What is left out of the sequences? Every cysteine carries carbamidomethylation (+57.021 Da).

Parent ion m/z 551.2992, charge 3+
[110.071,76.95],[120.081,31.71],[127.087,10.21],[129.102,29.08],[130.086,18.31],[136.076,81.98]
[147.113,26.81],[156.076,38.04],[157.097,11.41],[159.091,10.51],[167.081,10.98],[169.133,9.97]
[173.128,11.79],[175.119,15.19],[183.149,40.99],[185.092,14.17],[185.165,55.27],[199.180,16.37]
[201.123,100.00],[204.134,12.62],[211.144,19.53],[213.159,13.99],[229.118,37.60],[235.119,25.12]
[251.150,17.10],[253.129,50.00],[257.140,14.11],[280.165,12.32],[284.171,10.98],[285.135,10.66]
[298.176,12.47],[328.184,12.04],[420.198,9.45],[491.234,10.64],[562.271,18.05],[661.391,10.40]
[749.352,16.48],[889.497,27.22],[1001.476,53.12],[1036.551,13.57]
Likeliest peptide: DILPIAM[Oxidation]AQNATLHK
Assignment confidence: 60%
Other candidates: another sequence or form, probability 40%
Measured neutral mass: 1650.876 Da
Fragment matches: y1 +K (147.113); y2 +H (284.171); b2 +DI (229.118); y1-H2O (129.102); y1-NH3 (130.086); y10-CH4SO (1036.551); a2 (201.123); Imm-H (110.071)

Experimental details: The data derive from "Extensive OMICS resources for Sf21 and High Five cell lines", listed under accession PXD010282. The study's record names Spodoptera frugiperda and Trichoplusia ni. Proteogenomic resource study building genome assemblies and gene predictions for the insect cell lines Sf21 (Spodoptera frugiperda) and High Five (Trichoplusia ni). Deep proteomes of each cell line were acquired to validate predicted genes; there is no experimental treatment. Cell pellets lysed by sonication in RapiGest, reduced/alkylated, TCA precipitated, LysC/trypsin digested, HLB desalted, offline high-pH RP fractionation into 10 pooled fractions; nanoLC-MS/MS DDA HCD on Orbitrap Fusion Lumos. The sample: strain: Sf21; material: cells; extract: tryptic peptides, high pH reversed-phase prefractionated; method: MaxQuant Andromeda peak list, HCD FTMS. Enzyme used for proteolysis: trypsin. Note that fragments of known charge are reported as if singly charged.